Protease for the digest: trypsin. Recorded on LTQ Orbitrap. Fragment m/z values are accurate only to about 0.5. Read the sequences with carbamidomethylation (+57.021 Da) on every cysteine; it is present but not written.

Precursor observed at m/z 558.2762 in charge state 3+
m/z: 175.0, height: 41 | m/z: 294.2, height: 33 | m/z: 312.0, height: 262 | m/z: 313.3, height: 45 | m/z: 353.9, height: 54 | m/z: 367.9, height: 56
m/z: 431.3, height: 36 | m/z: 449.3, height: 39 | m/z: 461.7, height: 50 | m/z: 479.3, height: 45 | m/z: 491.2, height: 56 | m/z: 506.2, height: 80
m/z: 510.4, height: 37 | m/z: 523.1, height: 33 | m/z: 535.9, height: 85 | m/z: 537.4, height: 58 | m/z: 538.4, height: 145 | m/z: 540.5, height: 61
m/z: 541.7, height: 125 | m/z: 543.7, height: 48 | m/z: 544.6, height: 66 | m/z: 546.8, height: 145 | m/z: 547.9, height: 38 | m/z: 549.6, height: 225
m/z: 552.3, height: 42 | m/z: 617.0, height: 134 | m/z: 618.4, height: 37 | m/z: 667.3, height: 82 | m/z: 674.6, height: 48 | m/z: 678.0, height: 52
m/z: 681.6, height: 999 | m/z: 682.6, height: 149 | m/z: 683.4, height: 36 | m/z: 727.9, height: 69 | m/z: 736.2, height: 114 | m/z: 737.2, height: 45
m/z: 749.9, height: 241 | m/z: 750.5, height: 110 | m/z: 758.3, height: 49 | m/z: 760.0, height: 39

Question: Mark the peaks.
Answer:
175.0  y1
312.0  y2
431.3  b3-H2O
449.3  b3
617.0  b9++
681.6  b10++
749.9  b11++

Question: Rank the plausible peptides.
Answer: YREREQQIEEHR (confidence 99%)

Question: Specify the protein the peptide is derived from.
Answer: Drebrin (Dbn1, Q9QXS6), residues 225 to 236.

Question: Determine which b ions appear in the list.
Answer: b3, b9, b10 and b11.

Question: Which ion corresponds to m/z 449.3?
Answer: It is b3 at m/z 449.3: the first 3 residues (YRE), charge 1+.

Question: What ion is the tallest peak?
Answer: The ion observed at m/z 681.6 is b10++. It represents the first 10 residues (YREREQQIEE), charge 2+.